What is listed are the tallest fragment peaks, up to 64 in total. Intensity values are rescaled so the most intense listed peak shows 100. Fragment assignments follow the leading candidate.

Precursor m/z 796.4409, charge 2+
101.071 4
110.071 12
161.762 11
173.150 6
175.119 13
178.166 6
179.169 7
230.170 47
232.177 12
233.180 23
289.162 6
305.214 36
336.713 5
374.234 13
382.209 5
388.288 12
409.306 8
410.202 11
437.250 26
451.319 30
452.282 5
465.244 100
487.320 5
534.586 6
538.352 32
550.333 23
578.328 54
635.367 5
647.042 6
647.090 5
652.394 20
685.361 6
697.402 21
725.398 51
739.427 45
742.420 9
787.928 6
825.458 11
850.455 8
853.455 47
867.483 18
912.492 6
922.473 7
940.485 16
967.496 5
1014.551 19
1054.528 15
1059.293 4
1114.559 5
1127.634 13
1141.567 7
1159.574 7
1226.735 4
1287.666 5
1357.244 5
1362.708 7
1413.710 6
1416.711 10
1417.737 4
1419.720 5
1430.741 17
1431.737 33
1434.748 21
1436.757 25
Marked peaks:
451.319  y1 +K(+304.21)
538.352  y2 +S
652.394  y3 +N
739.427  y4 +S
867.483  y5 +Q
1014.551  y6 +F
1127.634  y7 +L
465.244  b1 +(+304.21)-C(+57.02)
578.328  b2 +L
725.398  b3 +F
853.455  b4 +Q
940.485  b5 +S
1054.528  b6 +N
1141.567  b7 +S
635.367  y3-NH3
850.455  y5-NH3
922.473  b5-H2O
437.250  a1
550.333  a2
697.402  a3
825.458  a4
912.492  a5
787.928  precursor-NH3++
101.071  imm Q
305.214  cleaved tag
Sequence: (+304.21)-C(+57.02)LFQSNSK(+304.21)
Probability correct: 0.99
Lower-ranked matches: none close
Calculated monoisotopic mass: 1590.8685 Da
Bonds covered: 7 of 7
Observed mass: 1590.867 Da
Specificity: one end was not made by the enzyme
Residues whose order the peaks leave open: none

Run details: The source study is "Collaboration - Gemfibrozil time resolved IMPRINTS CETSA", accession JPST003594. Sample organism: Homo sapiens. Conditions of this sample: strain: PC3; fraction: 18. Proteins were subjected to digestion with trypsin. Instrument: Q Exactive, HCD.